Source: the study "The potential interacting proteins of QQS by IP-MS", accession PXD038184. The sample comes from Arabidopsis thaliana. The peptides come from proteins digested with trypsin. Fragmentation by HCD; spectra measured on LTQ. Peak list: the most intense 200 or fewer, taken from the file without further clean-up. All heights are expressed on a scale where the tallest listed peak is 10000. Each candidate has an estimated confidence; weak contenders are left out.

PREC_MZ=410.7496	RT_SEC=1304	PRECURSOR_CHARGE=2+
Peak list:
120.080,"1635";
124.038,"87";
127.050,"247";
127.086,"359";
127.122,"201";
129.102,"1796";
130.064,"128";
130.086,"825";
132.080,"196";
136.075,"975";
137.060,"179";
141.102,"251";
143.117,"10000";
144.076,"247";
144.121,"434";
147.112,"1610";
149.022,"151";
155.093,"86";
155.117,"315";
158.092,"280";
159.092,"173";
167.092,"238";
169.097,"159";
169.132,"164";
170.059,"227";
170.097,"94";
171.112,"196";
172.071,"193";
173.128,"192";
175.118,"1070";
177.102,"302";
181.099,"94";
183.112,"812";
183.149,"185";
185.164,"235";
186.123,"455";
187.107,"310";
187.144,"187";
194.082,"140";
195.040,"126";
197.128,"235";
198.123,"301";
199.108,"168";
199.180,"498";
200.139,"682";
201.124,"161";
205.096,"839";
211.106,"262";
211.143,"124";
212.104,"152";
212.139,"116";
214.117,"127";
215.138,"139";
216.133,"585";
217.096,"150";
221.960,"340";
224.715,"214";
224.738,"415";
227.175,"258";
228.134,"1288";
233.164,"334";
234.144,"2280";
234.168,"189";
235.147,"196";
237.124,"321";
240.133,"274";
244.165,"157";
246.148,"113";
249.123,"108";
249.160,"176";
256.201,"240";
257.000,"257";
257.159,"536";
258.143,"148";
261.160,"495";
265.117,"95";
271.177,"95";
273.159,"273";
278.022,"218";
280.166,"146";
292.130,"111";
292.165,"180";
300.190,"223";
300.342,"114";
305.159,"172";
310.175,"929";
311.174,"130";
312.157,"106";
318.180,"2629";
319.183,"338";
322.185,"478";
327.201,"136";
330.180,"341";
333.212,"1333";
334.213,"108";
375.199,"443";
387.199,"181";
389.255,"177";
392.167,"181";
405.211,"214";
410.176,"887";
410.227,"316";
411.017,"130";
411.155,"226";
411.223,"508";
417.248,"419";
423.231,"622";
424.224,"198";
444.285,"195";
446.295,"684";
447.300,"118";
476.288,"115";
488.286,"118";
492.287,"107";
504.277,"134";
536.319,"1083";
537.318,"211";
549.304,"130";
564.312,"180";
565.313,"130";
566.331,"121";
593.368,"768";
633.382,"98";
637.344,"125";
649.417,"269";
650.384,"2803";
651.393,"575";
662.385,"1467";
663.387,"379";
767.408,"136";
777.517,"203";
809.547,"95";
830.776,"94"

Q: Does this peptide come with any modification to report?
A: Reportable modification: yes; carbamidomethylation on the N-terminus.

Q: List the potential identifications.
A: (cam)-IGFLVSK
Estimated confidence: highly likely, 90%

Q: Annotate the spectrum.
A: 147.112 [y(1)], 234.144 [y(2)], 333.212 [y(3)], 446.295 [y(4)], 593.368 [y(5)], 650.384 [y(6)], 171.112 [b(1)], 228.134 [b(2)], 375.199 [b(3)], 488.286 [b(4)], 129.102 [y(1)-H2O], 130.086 [y(1)-NH3], 216.133 [y(2)-H2O], 215.138 [y(4)-NH3²⁺], 143.117 [a(1)], 200.139 [a(2)], 169.097 [int. VS-H2O], 177.102 [int. GF-CO], 187.107 [int. VS], 205.096 [int. GF], 233.164 [int. FL-CO], 261.160 [int. FL], 300.190 [int. LVS], 318.180 [int. GFL], 417.248 [int. GFLV], 120.080 [F immonium], 144.121 [a(1) M+1], 235.147 [y(2) M+1], 319.183 [int. GFL M+1], 334.213 [y(3) M+1], 447.300 [y(4) M+1]

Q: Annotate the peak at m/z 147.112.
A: The peak at m/z 147.112 is y(1): the last residue (K), charge 1+.

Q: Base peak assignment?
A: Ion: a(1). m/z: 143.117. Corresponds to the first residue (I), charge 1+, minus CO.

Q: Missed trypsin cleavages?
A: Missed sites: 0.